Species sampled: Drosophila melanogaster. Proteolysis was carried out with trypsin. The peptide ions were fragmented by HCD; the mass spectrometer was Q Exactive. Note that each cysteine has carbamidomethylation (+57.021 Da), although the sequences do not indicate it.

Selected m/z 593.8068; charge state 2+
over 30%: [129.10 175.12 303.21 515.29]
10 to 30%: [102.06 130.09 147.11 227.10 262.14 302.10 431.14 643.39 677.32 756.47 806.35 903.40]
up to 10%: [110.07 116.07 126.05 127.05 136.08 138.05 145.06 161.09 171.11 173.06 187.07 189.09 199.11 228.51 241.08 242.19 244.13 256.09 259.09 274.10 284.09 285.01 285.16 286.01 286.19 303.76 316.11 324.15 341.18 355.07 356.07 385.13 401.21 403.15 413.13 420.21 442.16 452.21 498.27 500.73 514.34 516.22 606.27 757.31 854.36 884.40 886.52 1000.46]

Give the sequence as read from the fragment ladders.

For the precursor at m/z 593.8068 in charge state 2+, the neutral mass is 1185.599 Da.

Take water plus a proton (19.018) as the start and read the y series from the C-terminus:
y1 175.12: +156.10 = R
y2 303.21: +128.09 = K
y4 515.29: +212.08 = a gap that fits D + P (order open)
y5 643.39: +128.10 = K
y6 756.47: +113.08 = L/I
From the last y ion to the whole peptide (MH+): 430.14 = residues not identified by this step

Beginning at a proton (1.007), read the b ions from the N-terminus:
b2 173.06: +172.05 = a gap that fits D + G (order open)
b3 302.10: +129.04 = E
b4 431.14: +129.04 = E
b? 884.40: +453.26 = residues not identified by this step
Gap between the last b ion and the whole peptide (MH+, less water): 284.20 = a gap that fits K + R (order open)

Result: [172.05 Da]EELK[212.08 Da]KR, incomplete where a mass is shown. L stands for leucine or isoleucine, which have the same mass.

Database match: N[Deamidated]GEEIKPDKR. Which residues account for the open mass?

172.05: N[Deamidated]G, 172.048 by calculation
212.08: PD, 212.080 by calculation
The whole peptide comes to 1185.599 Da, against 1185.599 measured.

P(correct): 98%
Annotation:
Imm-E 102.06
a2 145.06
b2 173.06
y1 175.12
internal-GE 187.07
internal-EE-H2O 241.08
internal-IK 242.19
internal-DK 244.13
internal-EE 259.09
a3 274.10
b3-H2O 284.09
y2-NH3 286.19
b3 302.10
y2 303.21
internal-GEE 316.11
internal-KPD 341.18
y3-NH3 401.21
a4 403.15
b4-H2O 413.13
b4 431.14
y4-NH3 498.27
y4 515.29
y5 643.39
y6 756.47
b8 884.40